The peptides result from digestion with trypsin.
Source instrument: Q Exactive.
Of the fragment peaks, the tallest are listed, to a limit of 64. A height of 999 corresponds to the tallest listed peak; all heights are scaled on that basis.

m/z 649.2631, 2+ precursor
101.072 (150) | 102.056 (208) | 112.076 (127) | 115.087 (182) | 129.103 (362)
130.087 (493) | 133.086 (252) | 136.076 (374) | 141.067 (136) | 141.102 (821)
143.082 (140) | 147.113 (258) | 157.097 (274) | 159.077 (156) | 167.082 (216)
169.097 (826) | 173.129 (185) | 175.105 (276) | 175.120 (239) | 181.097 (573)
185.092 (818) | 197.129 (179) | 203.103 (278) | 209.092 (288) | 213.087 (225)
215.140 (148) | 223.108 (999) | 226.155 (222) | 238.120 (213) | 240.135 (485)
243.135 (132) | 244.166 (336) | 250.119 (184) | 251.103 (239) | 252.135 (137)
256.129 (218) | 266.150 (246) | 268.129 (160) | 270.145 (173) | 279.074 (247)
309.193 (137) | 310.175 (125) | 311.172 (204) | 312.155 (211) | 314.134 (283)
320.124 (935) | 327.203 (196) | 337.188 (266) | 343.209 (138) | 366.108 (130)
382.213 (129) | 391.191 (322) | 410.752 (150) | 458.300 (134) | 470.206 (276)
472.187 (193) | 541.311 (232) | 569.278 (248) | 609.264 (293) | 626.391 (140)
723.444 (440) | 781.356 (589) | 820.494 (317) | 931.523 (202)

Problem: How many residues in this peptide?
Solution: The peptide has 10 residues.

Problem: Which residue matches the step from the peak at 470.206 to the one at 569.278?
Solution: They sit 99.072 apart, and that matches valine (V) (residue mass 99.068).

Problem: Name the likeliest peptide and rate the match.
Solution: SYS(ph)VPDVC(cam)YK
Confidence: highly likely
Close rivals: none

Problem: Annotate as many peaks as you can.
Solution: 129.103 (y1-H2O); 130.087 (y1-NH3); 136.076 (imm(Y)); 147.113 (y1); 223.108 (a2); 251.103 (b2); 310.175 (y2); 312.155 (internal VPD); 320.124 (b3-H3PO4); 470.206 (y3); 472.187 (internal PDVC(cam)); 569.278 (y4); 781.356 (y6)

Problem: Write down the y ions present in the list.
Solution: y1, y2, y3, y4 and y6.

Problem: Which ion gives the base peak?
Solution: It is a2 at m/z 223.108: the first 2 residues (SY), charge 1+, minus CO.

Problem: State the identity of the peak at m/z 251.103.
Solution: The ion at m/z 251.103 is b2, corresponding to the first 2 residues (SY), charge 1+.

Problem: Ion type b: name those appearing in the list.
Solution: b2.